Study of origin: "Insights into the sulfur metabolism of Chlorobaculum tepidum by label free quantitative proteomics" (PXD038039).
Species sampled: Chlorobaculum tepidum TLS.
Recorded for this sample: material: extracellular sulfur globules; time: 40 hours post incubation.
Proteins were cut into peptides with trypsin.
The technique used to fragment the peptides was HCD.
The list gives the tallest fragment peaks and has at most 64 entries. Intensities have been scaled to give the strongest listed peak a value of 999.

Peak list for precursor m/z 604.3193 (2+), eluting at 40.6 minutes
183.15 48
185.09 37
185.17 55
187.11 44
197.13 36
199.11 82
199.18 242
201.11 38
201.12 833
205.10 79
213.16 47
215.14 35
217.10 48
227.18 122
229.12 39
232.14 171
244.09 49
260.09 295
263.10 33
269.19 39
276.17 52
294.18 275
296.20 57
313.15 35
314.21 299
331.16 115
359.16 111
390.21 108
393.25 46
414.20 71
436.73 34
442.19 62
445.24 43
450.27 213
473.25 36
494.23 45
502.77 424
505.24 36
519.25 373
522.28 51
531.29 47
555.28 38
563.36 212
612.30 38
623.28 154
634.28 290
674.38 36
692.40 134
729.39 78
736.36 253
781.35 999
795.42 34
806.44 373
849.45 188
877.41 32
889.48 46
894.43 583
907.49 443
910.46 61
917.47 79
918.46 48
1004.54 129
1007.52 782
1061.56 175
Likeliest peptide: TVLLFDENTR [99%]
Modified residues: none; Elemental formula: C53H86N14O18; Monoisotopic mass: 1206.6245 Da; Mass error: -0.3 ppm; Share of listed intensity explained: 49%; Backbone bonds with an ion: 7 of 9; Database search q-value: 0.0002; From protein: 3-dehydroquinate synthase (aroB, Q8KCK9); Residues: 31-40; Organism: Chlorobaculum tepidum; Observed mass: 1206.624 Da; Order taken from the database: T1-V2, T9-R10
Fragment ions:
| m/z | ion |
|---|---|
| 276.17 | y(2) |
| 390.21 | y(3) |
| 519.25 | y(4) |
| 634.28 | y(5) |
| 781.35 | y(6) |
| 894.43 | y(7) |
| 1007.52 | y(8) |
| 201.12 | b(2) |
| 314.21 | b(3) |
| 877.41 | y(7)-NH3 |
| 296.20 | b(3)-H2O |
| 185.17 | internal-VL-CO |
| 199.18 | internal-LL-CO |
| 213.16 | internal-VL |
| 227.18 | internal-LL |
| 244.09 | internal-EN |
| 263.10 | internal-FD |